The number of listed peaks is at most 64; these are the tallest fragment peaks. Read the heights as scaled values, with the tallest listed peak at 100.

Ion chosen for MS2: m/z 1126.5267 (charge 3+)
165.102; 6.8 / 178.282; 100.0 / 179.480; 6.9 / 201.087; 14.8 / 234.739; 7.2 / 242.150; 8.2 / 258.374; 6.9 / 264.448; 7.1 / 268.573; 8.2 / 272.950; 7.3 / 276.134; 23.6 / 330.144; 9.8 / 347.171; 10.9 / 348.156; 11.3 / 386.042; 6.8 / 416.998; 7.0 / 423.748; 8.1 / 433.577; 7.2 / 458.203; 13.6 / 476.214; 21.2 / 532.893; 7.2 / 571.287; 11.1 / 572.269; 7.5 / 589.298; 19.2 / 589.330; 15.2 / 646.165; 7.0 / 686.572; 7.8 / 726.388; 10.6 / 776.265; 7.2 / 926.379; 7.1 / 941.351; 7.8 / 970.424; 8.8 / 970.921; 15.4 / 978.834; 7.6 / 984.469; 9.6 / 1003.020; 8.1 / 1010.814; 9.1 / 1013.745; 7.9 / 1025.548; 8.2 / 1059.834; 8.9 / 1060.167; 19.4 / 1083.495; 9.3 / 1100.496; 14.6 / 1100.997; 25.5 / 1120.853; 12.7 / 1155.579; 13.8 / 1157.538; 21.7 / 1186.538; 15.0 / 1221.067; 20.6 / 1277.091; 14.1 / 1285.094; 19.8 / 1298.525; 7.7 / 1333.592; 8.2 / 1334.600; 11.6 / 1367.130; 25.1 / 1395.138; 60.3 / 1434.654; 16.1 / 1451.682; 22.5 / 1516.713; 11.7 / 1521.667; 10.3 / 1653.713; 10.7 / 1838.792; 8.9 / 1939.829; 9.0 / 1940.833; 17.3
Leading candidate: EAFQLGYQQIFITDAMSTFSDEEHEATLR
Probability: 0.99
Modified residues: none
Molecular formula: C149H221N37O51S
Theoretical neutral mass: 3376.5558 Da
Matched intensity: 58%
From protein: Uncharacterized isochorismatase family protein YwoC (ywoC, P94573)
Location: 141-169
Neutral mass: 3376.558 Da
Order not fixed by the main ion series: E1-A2, G6-Y7, Q9-I10, F11-I12, D14-M16, S20-D21, E25-R29
Interpreted peaks:
201.087	b2
242.150	QL internal
276.134	FQ internal
330.144	b3-H2O
347.171	AFQ internal
348.156	b3
458.203	b4-H2O
476.214	b4
571.287	b5-H2O
572.269	b5-NH3
589.298	b5
589.330	y5
726.388	y6
970.424	y17^2
970.921	y17^2+i
984.469	y8
1010.814	y26^3
1059.834	y27^3
1060.167	y27^3+i
1100.496	y19^2
1100.997	y19^2+i
1120.853	prec-NH3^3
1186.538	y10
1221.067	y21^2
1285.094	y22^2
1333.592	y11
1334.600	y11+i
1395.138	b24^2
1434.654	y12
1451.682	y25^2
1521.667	y13
1838.792	y16
1939.829	y17
1940.833	y17+i

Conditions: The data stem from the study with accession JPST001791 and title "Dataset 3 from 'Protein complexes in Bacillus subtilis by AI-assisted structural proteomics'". Species: Bacillus subtilis subsp. subtilis str. 168. The sample: strain: 168; material: cells, soluble proteome; treatment: in-cell crosslinking with DSSO; extract: crosslinked peptides enriched by cation exchange and size exclusion chromatography. Enzyme: trypsin. MS instrument: Orbitrap Fusion Lumos.